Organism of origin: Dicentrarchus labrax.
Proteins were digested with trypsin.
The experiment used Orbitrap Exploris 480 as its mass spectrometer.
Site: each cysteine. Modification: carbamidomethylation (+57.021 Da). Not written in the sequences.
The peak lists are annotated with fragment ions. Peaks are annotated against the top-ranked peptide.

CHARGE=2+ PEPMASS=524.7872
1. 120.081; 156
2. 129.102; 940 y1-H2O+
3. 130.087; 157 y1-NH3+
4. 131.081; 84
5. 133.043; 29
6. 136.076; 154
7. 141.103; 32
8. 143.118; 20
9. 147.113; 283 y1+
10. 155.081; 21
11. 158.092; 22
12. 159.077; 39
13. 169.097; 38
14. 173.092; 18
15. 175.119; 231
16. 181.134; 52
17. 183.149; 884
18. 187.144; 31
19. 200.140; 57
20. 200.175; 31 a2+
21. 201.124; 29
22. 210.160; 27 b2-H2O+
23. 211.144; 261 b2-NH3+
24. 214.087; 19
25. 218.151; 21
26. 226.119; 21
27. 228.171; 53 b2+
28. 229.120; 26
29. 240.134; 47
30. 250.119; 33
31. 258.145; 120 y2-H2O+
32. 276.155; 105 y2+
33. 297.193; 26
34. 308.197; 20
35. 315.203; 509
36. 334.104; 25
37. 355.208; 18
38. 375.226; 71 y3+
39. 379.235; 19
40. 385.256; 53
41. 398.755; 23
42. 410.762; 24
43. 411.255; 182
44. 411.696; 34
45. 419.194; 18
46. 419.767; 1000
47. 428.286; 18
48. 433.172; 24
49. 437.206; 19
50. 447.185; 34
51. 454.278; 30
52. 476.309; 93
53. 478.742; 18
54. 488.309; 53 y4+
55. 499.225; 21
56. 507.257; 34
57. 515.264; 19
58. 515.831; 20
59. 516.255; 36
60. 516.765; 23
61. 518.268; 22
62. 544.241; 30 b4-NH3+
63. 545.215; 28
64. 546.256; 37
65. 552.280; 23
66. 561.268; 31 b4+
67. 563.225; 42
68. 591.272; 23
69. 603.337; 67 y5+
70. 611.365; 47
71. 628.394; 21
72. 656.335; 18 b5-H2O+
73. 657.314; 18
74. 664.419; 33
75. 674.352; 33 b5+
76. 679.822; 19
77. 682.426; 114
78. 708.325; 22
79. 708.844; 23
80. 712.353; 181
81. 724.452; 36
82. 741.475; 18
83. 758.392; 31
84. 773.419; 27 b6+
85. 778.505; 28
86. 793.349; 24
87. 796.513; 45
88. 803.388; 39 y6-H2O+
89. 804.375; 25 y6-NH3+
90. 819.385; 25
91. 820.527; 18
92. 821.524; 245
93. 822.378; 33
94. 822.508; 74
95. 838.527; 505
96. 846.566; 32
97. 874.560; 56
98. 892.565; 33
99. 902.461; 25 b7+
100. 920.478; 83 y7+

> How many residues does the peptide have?
It contains 8 residues.

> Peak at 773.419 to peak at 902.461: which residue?
A difference of 129.042 is observed; it matches glutamate (E), residue mass 129.043.

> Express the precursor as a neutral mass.
1047.560 Da, found by subtracting 1.00728 from the m/z and multiplying the difference by 2.

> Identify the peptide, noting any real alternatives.
KVW(diox)DIVEK, very likely, 90%

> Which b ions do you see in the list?
b2, b4, b5, b6 and b7.